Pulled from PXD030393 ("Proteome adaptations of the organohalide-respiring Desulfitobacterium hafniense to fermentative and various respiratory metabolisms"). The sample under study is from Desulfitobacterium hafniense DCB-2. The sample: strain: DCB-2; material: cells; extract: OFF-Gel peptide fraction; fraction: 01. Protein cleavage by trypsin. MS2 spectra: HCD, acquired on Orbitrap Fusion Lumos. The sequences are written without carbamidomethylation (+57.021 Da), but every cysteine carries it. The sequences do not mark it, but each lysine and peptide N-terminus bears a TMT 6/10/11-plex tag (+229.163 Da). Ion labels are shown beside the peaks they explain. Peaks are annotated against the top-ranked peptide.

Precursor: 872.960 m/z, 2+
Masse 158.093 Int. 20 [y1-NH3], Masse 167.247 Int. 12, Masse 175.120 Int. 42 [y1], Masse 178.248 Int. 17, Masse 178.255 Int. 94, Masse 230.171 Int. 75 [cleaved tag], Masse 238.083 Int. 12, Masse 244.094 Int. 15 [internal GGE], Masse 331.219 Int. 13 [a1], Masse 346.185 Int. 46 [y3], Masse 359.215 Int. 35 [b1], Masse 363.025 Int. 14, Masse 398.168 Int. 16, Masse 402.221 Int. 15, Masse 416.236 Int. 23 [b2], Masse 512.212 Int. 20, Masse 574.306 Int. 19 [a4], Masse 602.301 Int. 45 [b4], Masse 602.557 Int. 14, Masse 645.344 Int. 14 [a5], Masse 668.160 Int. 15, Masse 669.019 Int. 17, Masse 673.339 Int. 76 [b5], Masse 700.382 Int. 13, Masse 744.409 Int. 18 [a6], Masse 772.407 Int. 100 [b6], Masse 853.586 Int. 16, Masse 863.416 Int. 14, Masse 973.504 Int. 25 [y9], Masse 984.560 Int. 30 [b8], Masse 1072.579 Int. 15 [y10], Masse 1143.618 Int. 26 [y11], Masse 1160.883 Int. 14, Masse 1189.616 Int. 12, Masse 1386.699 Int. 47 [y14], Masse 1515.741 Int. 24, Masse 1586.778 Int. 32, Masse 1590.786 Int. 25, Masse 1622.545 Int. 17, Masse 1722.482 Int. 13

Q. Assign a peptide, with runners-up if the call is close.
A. EGGEAVVITNAEGNR [99%]